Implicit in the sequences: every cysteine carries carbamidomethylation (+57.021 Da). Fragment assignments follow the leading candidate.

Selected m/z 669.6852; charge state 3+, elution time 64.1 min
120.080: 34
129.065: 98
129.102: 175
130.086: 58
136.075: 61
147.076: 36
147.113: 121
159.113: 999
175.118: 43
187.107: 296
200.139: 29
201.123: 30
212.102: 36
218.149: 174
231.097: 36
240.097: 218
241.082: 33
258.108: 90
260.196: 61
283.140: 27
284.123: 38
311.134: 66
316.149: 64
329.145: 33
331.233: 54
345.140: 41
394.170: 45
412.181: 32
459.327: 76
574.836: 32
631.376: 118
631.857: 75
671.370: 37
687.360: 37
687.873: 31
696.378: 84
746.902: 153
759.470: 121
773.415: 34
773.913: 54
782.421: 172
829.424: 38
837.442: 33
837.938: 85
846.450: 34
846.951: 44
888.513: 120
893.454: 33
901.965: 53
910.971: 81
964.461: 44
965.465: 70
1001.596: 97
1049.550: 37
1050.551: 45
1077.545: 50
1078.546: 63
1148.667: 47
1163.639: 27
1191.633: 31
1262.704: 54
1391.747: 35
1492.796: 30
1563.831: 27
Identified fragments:
immonium F: 120.080
y1-18: 129.102
y1-17: 130.086
y1: 147.113
a2: 159.113
b2: 187.107
y2-18: 200.139
y2-17: 201.123
y2: 218.149
int. TE: 231.097
int. EQ-18: 240.097
int. EQ: 258.108
int. EQA-18: 311.134
b3: 316.149
int. EQA: 329.145
y3: 331.233
int. TEN: 345.140
y4: 459.327
y10(2+): 574.836
y6: 631.376
y11(2+): 631.857
y12(2+): 696.378
y13(2+): 746.902
y7: 759.470
y14-18(2+): 773.415
y14-17(2+): 773.913
y14(2+): 782.421
y15-18(2+): 837.442
y15-17(2+): 837.938
y15(2+): 846.450
y15(2+) iso1: 846.951
y8: 888.513
y16-18(2+): 901.965
y16(2+): 910.971
y9: 1001.596
y10: 1148.667
y11: 1262.704
y12: 1391.747
y13: 1492.796
y14: 1563.831
ID: SVEQATENFLEKGDKIAK
Estimated confidence: 99%
Other possibilities: none
Mods: none | Precursor error: +0.9 ppm | Source protein: Catenin alpha-1 (CTNNA1, P35221) | Location: 64-81 | Observed mass: 2006.034 Da | Order not shown by the fragments: S1-V2, G13-D14

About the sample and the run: Origin (species): Homo sapiens. The sample: clinical group: histologically normal; time: fetal; material: liver; extract: basic reversed-phase peptide fractionation; method: basic reversed-phase fractionation, LTQ Orbitrap Elite; fraction: 22. The spectra were recorded with HCD fragmentation.